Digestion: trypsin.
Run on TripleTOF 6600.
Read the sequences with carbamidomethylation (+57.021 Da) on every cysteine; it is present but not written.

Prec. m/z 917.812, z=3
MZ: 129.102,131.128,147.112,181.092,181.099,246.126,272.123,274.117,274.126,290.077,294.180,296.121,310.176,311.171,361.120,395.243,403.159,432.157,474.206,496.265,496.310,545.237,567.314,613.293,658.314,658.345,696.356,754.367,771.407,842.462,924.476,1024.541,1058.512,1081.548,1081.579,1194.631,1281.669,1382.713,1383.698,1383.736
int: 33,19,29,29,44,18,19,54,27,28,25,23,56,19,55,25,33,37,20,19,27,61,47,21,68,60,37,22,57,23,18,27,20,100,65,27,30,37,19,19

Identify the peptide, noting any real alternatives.
LCEAALIATDPTITSLGTNLEASVYK
Estimated probability: 0.99
Other candidates: none found

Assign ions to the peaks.
147.112 [y1] | 310.176 [y2] | 496.265 [y4] | 567.314 [y5] | 696.356 [y6] | 1024.541 [y9] | 1081.548 [y10] | 1194.631 [y11] | 1281.669 [y12] | 1382.713 [y13] | 274.126 [b2] | 403.159 [b3] | 474.206 [b4] | 545.237 [b5] | 658.314 [b6] | 771.407 [b7] | 842.462 [b8] | 1058.512 [b10] | 129.102 [y1-H2O] | 246.126 [a2] | 272.123 [internal EAA] | 290.077 [internal CE] | 361.120 [internal CEA] | 432.157 [internal CEAA] | 1383.698 [y13+i] | 1383.736 [y13+i]

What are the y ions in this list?
y1, y2, y4, y5, y6, y9, y10, y11, y12 and y13.

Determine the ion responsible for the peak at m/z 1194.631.
m/z 1194.631 is identified as y11, representing the last 11 residues (LGTNLEASVYK), charge 1+.

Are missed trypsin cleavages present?
Missed sites: 0.